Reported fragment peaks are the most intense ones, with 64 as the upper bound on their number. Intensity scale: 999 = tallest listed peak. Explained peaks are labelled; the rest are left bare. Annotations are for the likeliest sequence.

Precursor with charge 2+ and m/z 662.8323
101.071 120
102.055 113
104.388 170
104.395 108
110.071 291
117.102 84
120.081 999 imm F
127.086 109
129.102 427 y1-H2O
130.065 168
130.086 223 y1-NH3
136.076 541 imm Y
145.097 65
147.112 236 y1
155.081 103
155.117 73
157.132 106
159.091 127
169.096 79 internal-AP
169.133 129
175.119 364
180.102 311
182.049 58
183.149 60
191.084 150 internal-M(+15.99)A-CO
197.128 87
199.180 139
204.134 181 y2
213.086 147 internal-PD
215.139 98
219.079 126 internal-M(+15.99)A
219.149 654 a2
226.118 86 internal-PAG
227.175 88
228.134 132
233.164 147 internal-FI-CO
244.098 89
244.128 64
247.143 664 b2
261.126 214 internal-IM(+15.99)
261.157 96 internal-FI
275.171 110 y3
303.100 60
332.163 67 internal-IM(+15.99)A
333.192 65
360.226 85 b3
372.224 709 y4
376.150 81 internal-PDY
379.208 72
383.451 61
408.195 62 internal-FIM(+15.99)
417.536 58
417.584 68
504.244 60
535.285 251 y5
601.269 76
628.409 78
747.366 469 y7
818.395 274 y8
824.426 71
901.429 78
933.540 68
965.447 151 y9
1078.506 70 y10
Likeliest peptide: VFIM(+15.99)APDYPAGK [0.99]
Mods: oxidation on M4
Share of listed intensity explained: 64%
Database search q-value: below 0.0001

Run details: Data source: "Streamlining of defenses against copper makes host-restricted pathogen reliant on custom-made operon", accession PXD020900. The biological source of the sample is Bordetella bronchiseptica. Recorded for this sample: material: cells; medium: Stainer-Scholte medium. Digestion protease: trypsin. The mass spectrometer was Q Exactive.